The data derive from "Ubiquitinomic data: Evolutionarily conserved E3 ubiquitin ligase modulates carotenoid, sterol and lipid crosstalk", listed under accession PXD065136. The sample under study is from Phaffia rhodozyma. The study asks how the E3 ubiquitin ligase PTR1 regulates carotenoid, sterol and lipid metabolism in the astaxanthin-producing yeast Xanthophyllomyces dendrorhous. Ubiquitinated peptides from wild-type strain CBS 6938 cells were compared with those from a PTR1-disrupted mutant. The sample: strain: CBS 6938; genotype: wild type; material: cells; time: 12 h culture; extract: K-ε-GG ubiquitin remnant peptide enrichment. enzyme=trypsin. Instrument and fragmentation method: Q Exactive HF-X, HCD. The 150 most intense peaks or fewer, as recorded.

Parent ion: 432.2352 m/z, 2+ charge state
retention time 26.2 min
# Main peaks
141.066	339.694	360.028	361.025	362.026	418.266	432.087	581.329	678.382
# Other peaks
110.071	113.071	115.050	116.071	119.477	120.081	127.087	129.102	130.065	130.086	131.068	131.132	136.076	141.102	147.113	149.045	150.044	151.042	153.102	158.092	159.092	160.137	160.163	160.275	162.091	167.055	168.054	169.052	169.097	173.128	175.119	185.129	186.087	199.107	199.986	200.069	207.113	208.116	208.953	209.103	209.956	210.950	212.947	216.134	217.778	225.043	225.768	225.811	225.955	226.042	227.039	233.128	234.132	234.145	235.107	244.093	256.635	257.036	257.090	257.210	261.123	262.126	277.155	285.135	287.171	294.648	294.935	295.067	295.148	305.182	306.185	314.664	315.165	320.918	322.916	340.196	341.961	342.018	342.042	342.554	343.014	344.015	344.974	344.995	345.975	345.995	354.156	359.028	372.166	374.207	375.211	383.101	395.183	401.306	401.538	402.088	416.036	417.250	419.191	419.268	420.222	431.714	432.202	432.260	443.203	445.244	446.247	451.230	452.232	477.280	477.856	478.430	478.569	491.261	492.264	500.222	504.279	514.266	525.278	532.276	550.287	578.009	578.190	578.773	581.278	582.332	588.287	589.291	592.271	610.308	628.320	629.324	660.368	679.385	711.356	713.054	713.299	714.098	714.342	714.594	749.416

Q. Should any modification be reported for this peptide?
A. No, none to report.

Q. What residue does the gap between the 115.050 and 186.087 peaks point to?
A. Observed 71.037, residue mass 71.037, matched to alanine (A).

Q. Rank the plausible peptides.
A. GGAPYLASK, almost certain

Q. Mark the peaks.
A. b2+ 115.050; y1-H2O+ 129.102; y1-NH3+ 130.086; immonium Y 136.076; y1+ 147.113; a3+ 158.092; b3+ 186.087; y2-H2O+ 216.134; y2+ 234.145; y3-H2O+ 287.171; y3+ 305.182; y3+ isotope 306.185; y6++ 339.694; y6++ isotope 340.196; PYL internal 374.207; PYL internal isotope 375.211; y4+ 418.266; y4+ isotope 419.268; APYL internal 445.244; APYL internal isotope 446.247; PYLAS internal 532.276; y5+ 581.329; y5+ isotope 582.332; y6-H2O+ 660.368; y6+ 678.382; y6+ isotope 679.385; y7+ 749.416
Apparently also in the isolation window: SFHAWSK, charge 2, m/z 431.71; its peaks: b2+ 235.107; b3+ 372.166; y3+ 420.222; b4+ 443.203; y4+ 491.261; y5+ 628.320